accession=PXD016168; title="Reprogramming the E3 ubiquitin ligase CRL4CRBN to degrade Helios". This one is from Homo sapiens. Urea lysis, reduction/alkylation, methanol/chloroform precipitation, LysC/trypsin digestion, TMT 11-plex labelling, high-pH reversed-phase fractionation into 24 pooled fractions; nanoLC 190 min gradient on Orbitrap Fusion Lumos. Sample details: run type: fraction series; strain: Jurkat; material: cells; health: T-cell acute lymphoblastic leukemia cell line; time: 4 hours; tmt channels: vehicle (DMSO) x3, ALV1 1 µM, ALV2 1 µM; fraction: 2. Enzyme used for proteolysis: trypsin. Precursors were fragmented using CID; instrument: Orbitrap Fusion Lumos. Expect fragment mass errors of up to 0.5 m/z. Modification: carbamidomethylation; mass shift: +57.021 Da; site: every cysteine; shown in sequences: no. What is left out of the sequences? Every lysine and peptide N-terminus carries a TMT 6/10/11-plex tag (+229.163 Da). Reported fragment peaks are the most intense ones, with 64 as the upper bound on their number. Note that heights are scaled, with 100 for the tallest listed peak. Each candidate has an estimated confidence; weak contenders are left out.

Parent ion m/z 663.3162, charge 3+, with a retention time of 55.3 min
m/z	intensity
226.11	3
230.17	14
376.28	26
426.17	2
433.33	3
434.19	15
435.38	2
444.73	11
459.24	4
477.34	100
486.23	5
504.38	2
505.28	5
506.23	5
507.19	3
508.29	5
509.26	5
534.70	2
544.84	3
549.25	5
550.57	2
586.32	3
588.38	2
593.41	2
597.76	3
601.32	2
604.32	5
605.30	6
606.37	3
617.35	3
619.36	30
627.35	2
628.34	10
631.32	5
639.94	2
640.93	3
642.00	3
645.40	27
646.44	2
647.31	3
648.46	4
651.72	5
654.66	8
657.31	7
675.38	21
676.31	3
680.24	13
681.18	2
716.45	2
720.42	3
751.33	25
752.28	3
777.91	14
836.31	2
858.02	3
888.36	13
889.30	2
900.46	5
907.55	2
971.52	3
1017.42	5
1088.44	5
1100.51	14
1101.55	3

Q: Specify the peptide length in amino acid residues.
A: 15 residues long.

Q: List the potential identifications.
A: SWTAPQAEHAMDCVR
Confidence in the match: high

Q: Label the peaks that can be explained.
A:
y6^2: 376.28
y3: 434.19
y3 13C: 435.38
y7^2: 444.73
b7-H2O^2: 477.34
y8^2: 509.26
y9^2: 544.84
y4: 549.25
b3-H2O: 586.32
b3: 604.32
b9^2: 619.36
a4: 647.31
b10^2: 654.66
b4: 675.38
b4 13C: 676.31
y5: 680.24
y5 13C: 681.18
b11^2: 720.42
y6: 751.33
y6 13C: 752.28
b12^2: 777.91
y14^2: 836.31
b13^2: 858.02
y7: 888.36
y7 13C: 889.30
b6: 900.46
b7: 971.52
y8: 1017.42
y9: 1088.44
b8: 1100.51
b8 13C: 1101.55

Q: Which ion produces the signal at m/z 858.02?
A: Peak at m/z 858.02, assigned b13^2: the first 13 residues (SWTAPQAEHAMDC), charge 2+.